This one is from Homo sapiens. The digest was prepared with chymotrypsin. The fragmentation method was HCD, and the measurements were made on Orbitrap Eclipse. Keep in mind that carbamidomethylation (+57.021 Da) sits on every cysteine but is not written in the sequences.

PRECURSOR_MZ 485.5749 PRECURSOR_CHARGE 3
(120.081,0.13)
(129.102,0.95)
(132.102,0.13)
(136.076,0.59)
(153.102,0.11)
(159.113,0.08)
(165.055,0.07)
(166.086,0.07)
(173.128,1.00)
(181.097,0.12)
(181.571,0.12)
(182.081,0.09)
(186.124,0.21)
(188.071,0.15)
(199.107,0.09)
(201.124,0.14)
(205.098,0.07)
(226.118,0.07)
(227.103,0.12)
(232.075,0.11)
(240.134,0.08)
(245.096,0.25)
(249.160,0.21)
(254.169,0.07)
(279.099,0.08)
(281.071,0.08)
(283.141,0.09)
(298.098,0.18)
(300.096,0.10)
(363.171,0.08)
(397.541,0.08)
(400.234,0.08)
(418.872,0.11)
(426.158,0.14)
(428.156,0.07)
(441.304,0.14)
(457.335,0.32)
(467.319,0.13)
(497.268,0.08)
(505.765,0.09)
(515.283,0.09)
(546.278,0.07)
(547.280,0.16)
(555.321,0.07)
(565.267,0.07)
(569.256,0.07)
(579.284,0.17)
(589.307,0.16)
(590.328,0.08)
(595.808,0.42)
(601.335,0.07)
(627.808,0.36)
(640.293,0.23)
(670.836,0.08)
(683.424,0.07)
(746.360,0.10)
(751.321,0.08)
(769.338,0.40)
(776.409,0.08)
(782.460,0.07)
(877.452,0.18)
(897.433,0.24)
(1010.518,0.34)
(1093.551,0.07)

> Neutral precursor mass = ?
The expression (m/z − 1.00728) × 3 evaluates to 1453.703 Da.

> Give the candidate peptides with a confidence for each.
{"TVPM(+15.99)LKEACRAY": 0.99}

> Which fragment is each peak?
- 173.128: a2+
- 136.076: immonium Y
- 595.808: y10-CH4SO++
- 769.338: y6+
- 627.808: y10++
- 1010.518: y8+
- 897.433: y7+
- 640.293: y5+
- 579.284: y9++
- 547.280: y9-CH4SO++
- 201.124: b2+
- 418.872: y10+++
- 505.765: y8++
- 182.081: y1+
- 751.321: y6-H2O+
- 1093.551: y9-CH4SO+
- 569.256: y4+